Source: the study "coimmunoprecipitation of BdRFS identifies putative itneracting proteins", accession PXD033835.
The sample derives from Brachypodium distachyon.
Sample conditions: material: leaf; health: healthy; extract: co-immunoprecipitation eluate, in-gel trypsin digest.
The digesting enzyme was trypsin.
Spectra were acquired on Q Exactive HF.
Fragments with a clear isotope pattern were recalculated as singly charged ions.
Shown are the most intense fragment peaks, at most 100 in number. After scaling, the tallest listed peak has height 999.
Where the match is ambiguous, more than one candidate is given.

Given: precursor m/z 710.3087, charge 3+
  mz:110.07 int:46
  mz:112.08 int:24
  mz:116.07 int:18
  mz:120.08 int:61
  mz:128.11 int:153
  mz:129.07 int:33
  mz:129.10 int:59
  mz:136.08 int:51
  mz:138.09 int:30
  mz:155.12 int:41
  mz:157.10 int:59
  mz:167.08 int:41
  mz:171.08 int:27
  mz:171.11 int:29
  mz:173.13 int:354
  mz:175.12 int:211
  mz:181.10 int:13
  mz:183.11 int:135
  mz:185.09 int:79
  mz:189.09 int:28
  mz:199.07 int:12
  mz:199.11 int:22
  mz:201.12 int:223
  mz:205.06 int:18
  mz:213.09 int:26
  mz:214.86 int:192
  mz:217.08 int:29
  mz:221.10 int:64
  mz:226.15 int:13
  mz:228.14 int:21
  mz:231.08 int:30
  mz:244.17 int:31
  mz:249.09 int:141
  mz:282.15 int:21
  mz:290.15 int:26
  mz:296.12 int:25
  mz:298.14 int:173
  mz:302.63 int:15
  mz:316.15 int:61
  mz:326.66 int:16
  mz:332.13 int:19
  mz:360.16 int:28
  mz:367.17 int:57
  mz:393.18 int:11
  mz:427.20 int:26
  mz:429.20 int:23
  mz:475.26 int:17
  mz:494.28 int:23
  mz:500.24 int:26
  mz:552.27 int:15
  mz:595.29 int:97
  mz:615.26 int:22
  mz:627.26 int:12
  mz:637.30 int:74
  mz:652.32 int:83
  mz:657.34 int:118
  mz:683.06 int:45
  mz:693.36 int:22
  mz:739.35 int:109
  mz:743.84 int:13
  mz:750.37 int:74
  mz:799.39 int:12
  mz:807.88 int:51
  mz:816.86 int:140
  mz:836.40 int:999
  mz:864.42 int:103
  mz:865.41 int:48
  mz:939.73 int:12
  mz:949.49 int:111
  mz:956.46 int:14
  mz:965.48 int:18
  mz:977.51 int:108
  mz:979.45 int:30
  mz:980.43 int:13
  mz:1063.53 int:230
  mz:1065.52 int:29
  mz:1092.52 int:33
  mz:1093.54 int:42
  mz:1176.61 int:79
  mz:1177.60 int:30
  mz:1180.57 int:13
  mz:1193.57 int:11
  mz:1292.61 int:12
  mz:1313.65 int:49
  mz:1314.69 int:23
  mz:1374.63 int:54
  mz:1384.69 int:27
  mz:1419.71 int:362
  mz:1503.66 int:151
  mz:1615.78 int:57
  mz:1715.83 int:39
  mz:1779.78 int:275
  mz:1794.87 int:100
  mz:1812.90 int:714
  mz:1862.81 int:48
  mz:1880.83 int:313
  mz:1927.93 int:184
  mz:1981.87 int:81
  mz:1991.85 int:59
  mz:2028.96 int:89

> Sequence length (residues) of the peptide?
A total of 17 residues.

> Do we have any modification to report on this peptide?
Yes. Modification(s): oxidation on M1.

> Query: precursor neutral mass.
Neutral mass: 2127.904 Da; formula: (m/z − 1.00728) × 3.

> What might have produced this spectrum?
M[Oxidation]TTFEESERESEYGYVR
Match probability: 99%

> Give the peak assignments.
* 175.12 = y1
* 494.28 = y4
* 657.34 = y5
* 1374.63 = y11
* 1503.66 = y12
* 816.86 = y13^2
* 1779.78 = y14
* 1880.83 = y15
* 1981.87 = y16
* 249.09 = b2
* 1862.81 = y15-H2O
* 185.09 = b2-CH4SO
* 231.08 = b2-H2O
* 332.13 = b3-H2O
* 221.10 = a2
* 120.08 = immonium F
* 136.08 = immonium Y

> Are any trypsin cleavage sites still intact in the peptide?
Number missed: 1, directly after R9.

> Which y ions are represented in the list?
y1, y4, y5, y11, y12, y13, y14, y15 and y16.

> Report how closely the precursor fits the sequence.
From the calculated m/z, 710.3091, an error of -0.6 ppm follows.